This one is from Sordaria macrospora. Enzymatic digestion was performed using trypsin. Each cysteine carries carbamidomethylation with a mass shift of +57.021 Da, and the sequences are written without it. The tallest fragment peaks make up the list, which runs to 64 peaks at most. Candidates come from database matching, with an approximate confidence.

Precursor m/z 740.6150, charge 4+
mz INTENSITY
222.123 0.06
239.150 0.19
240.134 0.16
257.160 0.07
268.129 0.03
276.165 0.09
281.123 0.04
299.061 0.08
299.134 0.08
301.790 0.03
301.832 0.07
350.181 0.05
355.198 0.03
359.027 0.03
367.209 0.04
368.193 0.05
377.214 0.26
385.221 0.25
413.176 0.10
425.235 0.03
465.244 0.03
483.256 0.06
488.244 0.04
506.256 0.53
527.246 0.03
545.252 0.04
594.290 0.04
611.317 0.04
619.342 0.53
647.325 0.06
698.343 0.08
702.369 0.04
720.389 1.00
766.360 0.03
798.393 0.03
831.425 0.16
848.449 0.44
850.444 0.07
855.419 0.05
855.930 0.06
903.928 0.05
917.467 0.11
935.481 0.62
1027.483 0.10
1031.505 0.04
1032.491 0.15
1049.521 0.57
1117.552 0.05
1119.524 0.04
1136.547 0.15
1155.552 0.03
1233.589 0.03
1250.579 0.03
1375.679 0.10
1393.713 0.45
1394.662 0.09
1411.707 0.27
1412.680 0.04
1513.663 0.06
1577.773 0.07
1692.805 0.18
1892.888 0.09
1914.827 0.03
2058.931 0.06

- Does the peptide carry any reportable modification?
  No modifications to list.

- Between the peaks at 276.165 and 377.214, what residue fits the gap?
  The gap is 101.049, which matches threonine (T), residue mass 101.048.

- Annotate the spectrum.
  276.165: y2+ +TR, 377.214: y3+ +T, 506.256: y4+ +E, 619.342: y5+ +I, 720.389: y6+ +T, 848.449: y7+ +Q, 935.481: y8+ +S, 1049.521: y9+ +N, 1136.547: y10+ +S, 1250.579: y11+ +N, 257.160: b2+ +QK, 385.221: b3+ +Q, 611.317: b5+ +PE, 1411.707: b13+, 798.393: b15++ +PS, 855.419: b16++ +N, 488.244: y4-H2O+, 702.369: y6-H2O+, 831.425: y7-NH3+, 917.467: y8-H2O+, 1031.505: y9-H2O+, 1032.491: y9-NH3+, 1119.524: y10-NH3+, 1233.589: y11-NH3+, 766.360: y14-NH3++, 239.150: b2-H2O+, 240.134: b2-NH3+, 367.209: b3-H2O+, 368.193: b3-NH3+, 465.244: b4-NH3+, 594.290: b5-NH3+, 850.444: b7-NH3+, 425.235: b7-H2O++, 647.325: b12-NH3++, 1393.713: b13-H2O+, 1577.773: b15-H2O+, 1692.805: b16-NH3+, 903.928: b17-NH3++, 1892.888: b18-H2O+, 281.123: internal PSN-H2O, 299.134: internal PSN, 355.198: internal PEK, 413.176: internal PSNN, 483.256: internal KQPE, 545.252: internal PSTSAT

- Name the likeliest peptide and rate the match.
  QKQPEKQPSTSATPSNNSNSQTIETTR 99%

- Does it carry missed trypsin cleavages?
  2, C-terminal to K2 and K6.

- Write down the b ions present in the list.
  b2, b3, b5, b13, b15 and b16.

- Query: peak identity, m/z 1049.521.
  m/z 1049.521 = y9+; the last 9 residues (NSQTIETTR), charge 1+.